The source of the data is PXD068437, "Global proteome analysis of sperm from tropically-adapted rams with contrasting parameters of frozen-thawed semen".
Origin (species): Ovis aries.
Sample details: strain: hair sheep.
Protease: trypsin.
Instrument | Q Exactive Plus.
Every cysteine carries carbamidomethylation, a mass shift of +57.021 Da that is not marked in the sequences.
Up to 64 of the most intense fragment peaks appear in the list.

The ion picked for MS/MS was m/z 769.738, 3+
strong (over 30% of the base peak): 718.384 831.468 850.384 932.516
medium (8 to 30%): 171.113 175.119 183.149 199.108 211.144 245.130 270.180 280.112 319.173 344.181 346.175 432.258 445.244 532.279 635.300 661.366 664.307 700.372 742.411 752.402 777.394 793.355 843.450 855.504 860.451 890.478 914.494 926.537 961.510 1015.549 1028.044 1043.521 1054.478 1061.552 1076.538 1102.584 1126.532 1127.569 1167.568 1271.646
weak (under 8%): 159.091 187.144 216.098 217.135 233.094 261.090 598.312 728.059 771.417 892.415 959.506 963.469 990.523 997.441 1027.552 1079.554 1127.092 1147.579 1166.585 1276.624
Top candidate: TPFVSPLLASQSM[Oxidation]TIGTQIGSR
Assignment confidence: 99%
Chemical formula: C100H167N27O33S
Calculated mass: 2306.1940 Da
Cleavages seen: 16 of 21
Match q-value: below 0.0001
Neutral mass: 2306.192 Da
Order not shown by the fragments: T1-P2, P6-L7, S10-Q11, T17-Q18, G20-S21
Identified fragments:
- y_7, 718.384
- y_9, 932.516
- y_8, 831.468
- b_7, 742.411
- a_2, 171.113
- y_3, 319.173
- y_11-CH4SO, 1102.584
- internal-PL-CO, 183.149
- internal-PL, 211.144
- y_6, 661.366
- y_1, 175.119
- y_10-CH4SO, 1015.549
- b_8, 855.504
- b_3, 346.175
- b_5, 532.279
- y_4, 432.258
- b_9, 926.537
- y_7-H2O, 700.372
- internal-PF, 245.130
- y_10-H2O, 1061.552
- b_4, 445.244
- b_2, 199.108
- y_11, 1166.585
- internal-PF-CO, 217.135
- y_12-H2O, 1276.624
- y_10, 1079.554
- internal-SQ, 216.098